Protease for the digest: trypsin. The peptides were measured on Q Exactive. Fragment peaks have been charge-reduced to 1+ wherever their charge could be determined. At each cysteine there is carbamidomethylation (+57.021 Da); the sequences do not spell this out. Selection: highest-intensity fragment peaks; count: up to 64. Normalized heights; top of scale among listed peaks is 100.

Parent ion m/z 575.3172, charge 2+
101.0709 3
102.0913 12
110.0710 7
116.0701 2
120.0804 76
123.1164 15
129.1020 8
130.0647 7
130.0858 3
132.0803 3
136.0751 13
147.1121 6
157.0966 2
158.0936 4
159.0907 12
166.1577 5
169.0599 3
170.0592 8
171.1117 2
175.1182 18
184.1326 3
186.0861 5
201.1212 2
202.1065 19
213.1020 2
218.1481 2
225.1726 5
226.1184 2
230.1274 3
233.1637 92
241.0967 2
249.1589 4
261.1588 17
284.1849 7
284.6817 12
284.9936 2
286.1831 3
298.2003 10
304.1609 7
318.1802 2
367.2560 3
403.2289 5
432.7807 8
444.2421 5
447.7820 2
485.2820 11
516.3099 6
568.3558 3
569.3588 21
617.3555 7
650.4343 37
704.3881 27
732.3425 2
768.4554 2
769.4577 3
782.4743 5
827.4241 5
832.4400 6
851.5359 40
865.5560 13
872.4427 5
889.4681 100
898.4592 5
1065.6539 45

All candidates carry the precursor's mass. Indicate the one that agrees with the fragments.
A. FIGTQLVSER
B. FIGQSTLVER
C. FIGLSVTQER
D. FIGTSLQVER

B, that is, FIGQSTLVER.

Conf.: high
Assigned peaks: 175.1182 is y1+, 304.1609 is y2+, 403.2289 is y3+, 516.3099 is y4+, 617.3555 is y5+, 704.3881 is y6+, 832.4400 is y7+, 889.4681 is y8+, 261.1588 is b2+, 318.1802 is b3+, 158.0936 is y1-NH3+, 872.4427 is y8-NH3+, 233.1637 is a2+, 171.1117 is internal-IG, 186.0861 is internal-GQ, 101.0709 is Q immonium, 120.0804 is F immonium